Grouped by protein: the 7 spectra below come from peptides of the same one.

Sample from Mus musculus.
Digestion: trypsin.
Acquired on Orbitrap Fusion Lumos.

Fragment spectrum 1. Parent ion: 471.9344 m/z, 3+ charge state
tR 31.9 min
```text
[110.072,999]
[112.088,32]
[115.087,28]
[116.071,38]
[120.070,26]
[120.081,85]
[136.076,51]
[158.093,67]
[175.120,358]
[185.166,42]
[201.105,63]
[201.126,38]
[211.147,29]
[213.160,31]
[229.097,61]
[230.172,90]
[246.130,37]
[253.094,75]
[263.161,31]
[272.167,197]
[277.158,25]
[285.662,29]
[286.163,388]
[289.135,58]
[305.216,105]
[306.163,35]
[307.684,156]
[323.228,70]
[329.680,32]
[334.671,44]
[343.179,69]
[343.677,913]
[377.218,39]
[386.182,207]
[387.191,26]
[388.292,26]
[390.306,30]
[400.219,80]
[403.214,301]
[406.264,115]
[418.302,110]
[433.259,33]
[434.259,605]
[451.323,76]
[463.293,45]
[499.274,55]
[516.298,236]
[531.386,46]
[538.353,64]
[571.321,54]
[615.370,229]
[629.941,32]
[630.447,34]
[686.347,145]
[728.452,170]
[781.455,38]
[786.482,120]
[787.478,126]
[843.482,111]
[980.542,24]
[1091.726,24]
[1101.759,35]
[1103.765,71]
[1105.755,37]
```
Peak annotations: immonium H = 110.072, b3^2 = 343.677, b1 = 434.259, b2^2 = 286.163, y1 = 175.120, y3 = 403.214, y4 = 516.298, y5 = 615.370, y6 = 728.452, b3 = 686.347, a1 = 406.264, y7 = 843.482, intact tag = 305.216, b4^2 = 400.219, int. HD = 253.094, y1-NH3 = 158.093, y2-NH3 = 289.135, y4-NH3 = 499.274, b2 = 571.321, b3-H2O^2 = 334.671, int. LV-CO = 185.166, y2 = 306.163, immonium R-NH3 = 112.088, int. LV = 213.160, int. LP = 211.147, b2-H2O^2 = 277.158, y8 = 980.542
Top candidate: (tmtpro)-EHDLVLPMR
Match probability: 99%

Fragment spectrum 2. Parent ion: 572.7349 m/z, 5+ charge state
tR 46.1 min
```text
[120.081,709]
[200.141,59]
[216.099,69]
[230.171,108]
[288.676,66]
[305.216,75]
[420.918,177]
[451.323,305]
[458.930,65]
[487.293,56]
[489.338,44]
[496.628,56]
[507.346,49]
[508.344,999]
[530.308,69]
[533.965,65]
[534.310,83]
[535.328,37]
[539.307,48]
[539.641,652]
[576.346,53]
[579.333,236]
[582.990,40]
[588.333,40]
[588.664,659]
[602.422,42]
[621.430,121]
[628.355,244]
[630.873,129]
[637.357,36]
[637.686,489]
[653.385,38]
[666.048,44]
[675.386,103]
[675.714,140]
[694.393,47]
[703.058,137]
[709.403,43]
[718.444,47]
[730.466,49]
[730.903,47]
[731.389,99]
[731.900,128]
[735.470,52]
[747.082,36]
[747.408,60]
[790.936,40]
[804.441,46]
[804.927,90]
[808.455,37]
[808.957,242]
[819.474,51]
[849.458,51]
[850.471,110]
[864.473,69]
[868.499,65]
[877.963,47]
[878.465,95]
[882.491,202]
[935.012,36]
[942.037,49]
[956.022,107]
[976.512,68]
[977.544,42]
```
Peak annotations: y2 = 508.344, immonium F = 120.081, b9^3 = 588.664, b8^3 = 539.641, b10^3 = 637.686, y1 = 451.323, b8^2 = 808.957, b9^2 = 882.491, b5^3 = 420.918, b11^3 13C = 675.714, b5^2 = 630.873, y3 = 621.430, b10^2 = 956.022, b11^3 = 675.386, intact tag = 305.216, int. TN = 216.099, b2^2 = 288.676, b6^3 = 458.930, b7^3 = 496.628, b2 = 576.346, y4 = 735.470, y12-NH3^2 = 849.458, y4-NH3 = 718.444, b13^3 = 747.082
Top candidate: (tmtpro)-RDHK(tmtpro)DNLEFFLTNLGK(tmtpro)
Match probability: 99%

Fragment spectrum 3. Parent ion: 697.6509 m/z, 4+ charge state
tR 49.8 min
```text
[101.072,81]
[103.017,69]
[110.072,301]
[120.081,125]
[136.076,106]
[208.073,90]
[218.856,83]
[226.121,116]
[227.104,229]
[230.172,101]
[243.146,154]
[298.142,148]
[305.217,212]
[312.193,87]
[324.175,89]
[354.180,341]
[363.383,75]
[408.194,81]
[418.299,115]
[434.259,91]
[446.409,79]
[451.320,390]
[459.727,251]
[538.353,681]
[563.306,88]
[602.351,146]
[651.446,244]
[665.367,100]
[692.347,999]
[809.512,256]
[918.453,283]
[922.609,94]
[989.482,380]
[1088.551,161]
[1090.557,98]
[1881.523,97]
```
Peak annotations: b3 = 692.347, y2 = 538.353, y1 = 451.320, b6 = 989.482, int. PGAQ = 354.180, b5 = 918.453, y5 = 809.512, y3 = 651.446, int. EP = 227.104, intact tag = 305.217, b7 = 1088.551, int. PEA = 298.142, int. QP = 226.121, y6 = 922.609, b1 = 434.259, b2 = 563.306, int. PTL = 312.193, immonium Q = 101.072
Top candidate: (tmtpro)-EEEPEAVLPGAQPTLISAISK(tmtpro)
Match probability: 99%

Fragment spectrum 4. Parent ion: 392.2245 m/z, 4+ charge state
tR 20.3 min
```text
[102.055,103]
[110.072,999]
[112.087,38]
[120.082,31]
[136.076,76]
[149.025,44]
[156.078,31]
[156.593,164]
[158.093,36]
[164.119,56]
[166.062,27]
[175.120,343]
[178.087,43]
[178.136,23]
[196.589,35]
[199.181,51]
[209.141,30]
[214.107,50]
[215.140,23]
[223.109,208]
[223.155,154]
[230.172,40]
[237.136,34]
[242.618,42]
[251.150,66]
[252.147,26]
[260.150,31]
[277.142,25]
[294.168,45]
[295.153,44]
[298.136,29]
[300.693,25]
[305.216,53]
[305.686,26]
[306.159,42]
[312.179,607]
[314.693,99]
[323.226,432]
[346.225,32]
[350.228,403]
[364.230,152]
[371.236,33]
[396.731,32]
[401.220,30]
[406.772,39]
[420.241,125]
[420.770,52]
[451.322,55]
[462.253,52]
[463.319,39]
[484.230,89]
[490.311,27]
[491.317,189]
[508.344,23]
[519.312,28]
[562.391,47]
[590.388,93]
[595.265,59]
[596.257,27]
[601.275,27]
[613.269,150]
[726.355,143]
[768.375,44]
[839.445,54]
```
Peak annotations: immonium H = 110.072, y2 = 312.179, y1 = 175.120, b2 = 491.317, y2^2 = 156.593, int. HI-CO = 223.155, b4^2 = 364.230, y5 = 613.269, y6 = 726.355, immonium E = 102.055, b3 = 590.388, y4 = 484.230, int. HI = 251.150, y5-H2O = 595.265, y7 = 839.445, intact tag = 305.216, b5^2 = 420.770, y3^2 = 214.107, a3 = 562.391, y2-H2O = 294.168, y2-NH3 = 295.153, y4^2 = 242.618, a2 = 463.319, immonium R-NH3 = 112.087, y1-NH3 = 158.093, int. VH = 237.136, int. VH-CO = 209.141, y5-H2O^2 = 298.136
Top candidate: (tmtpro)-VSVHIIEGDHR
Match probability: 99%

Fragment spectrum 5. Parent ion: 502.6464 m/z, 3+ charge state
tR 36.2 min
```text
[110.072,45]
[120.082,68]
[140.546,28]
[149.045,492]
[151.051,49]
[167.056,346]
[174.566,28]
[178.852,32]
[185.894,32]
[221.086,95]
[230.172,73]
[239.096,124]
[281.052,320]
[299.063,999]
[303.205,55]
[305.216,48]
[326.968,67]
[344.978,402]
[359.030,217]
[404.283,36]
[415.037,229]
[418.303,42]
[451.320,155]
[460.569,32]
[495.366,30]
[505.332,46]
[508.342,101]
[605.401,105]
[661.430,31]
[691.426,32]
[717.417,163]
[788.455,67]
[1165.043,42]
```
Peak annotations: b4 = 717.417, y1 = 451.320, y3 = 605.401, y2 = 508.342, b5 = 788.455, y3^2 = 303.205, intact tag = 305.216, b2 = 505.332, b1 = 418.303
Top candidate: (tmtpro)-LSPDAIPGK(tmtpro)
Match probability: 99%

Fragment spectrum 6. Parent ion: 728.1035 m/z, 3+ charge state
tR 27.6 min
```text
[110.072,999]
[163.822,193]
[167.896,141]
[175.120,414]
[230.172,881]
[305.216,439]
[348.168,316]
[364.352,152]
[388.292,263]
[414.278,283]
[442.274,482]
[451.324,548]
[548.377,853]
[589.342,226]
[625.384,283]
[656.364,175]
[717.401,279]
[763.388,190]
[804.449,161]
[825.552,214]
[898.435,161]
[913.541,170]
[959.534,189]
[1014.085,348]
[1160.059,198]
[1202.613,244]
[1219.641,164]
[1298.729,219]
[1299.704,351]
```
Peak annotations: immonium H = 110.072, y2 = 548.377, y1 = 451.324, b1 = 442.274, intact tag = 305.216, a1 = 414.278, b3 = 717.401, b7 = 1202.613, b2 = 589.342, b5 = 959.534
Top candidate: (tmtpro)-HFQLEQDK(tmtpro)PK(tmtpro)
Match probability: 99%

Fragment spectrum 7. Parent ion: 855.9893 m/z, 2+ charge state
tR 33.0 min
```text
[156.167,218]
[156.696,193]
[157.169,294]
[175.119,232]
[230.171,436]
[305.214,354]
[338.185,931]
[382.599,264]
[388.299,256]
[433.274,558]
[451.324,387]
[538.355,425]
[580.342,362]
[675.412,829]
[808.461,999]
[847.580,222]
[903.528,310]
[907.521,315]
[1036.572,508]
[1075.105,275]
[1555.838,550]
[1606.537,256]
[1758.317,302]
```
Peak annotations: b4 = 808.461, y3 = 675.412, b1 = 433.274, b6 = 1036.572, y2 = 538.355, y1 = 451.324, b2 = 580.342, intact tag = 305.214, b5 = 907.521, y5 = 903.528
Top candidate: (tmtpro)-QFLDVEHSK(tmtpro)
Match probability: 99%

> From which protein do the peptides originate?
Fatty acid synthase (Fasn, P19096).